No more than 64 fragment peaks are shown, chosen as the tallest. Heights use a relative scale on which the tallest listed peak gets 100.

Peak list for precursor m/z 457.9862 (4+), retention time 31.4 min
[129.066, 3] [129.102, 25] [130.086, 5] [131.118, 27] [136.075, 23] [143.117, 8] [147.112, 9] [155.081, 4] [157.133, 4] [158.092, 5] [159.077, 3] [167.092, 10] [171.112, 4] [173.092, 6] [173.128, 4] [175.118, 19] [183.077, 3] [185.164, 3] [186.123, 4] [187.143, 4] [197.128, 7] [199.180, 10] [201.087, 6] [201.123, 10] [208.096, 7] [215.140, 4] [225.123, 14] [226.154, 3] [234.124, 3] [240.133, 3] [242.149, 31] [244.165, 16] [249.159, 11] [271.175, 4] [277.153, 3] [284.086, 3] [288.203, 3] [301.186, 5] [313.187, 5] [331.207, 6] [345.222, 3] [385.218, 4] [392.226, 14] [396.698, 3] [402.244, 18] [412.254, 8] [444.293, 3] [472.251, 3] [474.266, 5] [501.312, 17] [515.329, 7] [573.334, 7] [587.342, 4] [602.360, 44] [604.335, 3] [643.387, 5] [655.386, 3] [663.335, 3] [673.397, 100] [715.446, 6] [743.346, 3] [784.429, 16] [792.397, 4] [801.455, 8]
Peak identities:
ion	m/z
y1	147.11
y2	244.17
y4	412.25
y7	792.40
y7++	396.70
b5	663.34
y1-H2O	129.10
y1-NH3	130.09
y2-H2O	226.15
imm. Y	136.08
Best candidate: LKEYEINFDAH[+57.0215]PAPK
Certainty: long shot
Also possible: LKEYEINFD[+57.0215]AHPAPK (long shot)

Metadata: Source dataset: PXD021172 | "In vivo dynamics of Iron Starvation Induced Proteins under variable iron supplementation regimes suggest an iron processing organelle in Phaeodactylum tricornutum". This sample is of Phaeodactylum tricornutum origin. Experimental condition: material: cells. Enzyme used for proteolysis: trypsin. Mass spectrometer: Q Exactive Plus.